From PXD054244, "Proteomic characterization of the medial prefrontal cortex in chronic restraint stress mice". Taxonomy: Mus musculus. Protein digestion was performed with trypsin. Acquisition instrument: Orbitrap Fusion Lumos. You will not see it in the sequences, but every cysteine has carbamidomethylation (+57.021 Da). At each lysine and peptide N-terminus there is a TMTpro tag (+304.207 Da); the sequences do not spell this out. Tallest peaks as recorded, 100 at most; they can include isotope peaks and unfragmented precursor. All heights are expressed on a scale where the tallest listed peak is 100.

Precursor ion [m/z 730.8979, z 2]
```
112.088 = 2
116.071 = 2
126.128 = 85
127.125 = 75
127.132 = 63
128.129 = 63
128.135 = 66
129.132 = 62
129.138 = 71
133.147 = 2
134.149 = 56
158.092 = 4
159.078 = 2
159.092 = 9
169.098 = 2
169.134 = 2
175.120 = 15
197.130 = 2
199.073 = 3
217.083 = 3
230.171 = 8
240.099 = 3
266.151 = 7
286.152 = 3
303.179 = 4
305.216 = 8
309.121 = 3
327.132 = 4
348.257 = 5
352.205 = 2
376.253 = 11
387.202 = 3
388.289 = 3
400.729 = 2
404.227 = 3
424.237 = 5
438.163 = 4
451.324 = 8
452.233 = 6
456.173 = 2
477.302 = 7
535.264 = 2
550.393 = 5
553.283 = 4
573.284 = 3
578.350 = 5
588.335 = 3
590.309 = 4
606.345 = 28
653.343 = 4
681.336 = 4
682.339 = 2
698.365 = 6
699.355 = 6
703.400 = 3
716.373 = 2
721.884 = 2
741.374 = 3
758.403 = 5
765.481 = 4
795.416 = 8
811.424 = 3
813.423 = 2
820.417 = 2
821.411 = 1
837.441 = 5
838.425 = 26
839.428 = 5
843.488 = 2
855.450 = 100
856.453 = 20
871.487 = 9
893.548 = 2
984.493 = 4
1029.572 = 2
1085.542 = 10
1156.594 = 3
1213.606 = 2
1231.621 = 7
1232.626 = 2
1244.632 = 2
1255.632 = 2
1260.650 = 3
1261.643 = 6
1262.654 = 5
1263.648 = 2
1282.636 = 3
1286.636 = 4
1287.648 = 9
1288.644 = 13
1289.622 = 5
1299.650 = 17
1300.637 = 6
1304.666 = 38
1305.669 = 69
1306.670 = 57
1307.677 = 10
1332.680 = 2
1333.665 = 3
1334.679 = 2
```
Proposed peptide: ATEPPAWTGAR
Probability correct: 99%
Modified residues: only the fixed ones
Formula: C59[13C]7H102N16[15N]2O19
Theoretical neutral mass: 1459.7744 Da
Matched intensity: 69%
Backbone bonds with an ion: 8 of 10
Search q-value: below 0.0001
Source protein: Serine/threonine-protein phosphatase PGAM5, mitochondrial (Pgam5, Q8BX10)
Species: Mus musculus
Residues whose order the peaks leave open: P5-A6, G9-A10
Ions assigned: 175.120 y1, 303.179 y3, 404.227 y4, 590.309 y5, 758.403 y7, 855.450 y8, 984.493 y9, 1085.542 y10, 376.253 b1, 477.302 b2, 606.345 b3, 703.400 b4, 871.487 b6, 158.092 y1-NH3, 286.152 y3-NH3, 387.202 y4-NH3, 573.284 y5-NH3, 741.374 y7-NH3, 837.441 y8-H2O, 838.425 y8-NH3, 588.335 b3-H2O, 348.257 a1, 578.350 a3, 843.488 a6, 159.078 int(TG), 169.098 int(PA), 266.151 int(PPA), 452.233 int(PPAW), 553.283 int(PPAWT), 112.088 imm. R-NH3, 159.092 imm. W, 305.216 tag ion, 126.128 reporter ion, 127.125 reporter ion, 127.132 reporter ion, 128.129 reporter ion, 128.135 reporter ion, 129.132 reporter ion, 129.138 reporter ion, 133.147 reporter ion, 134.149 reporter ion, 839.428 y8-NH3 iso1, 856.453 y8 iso1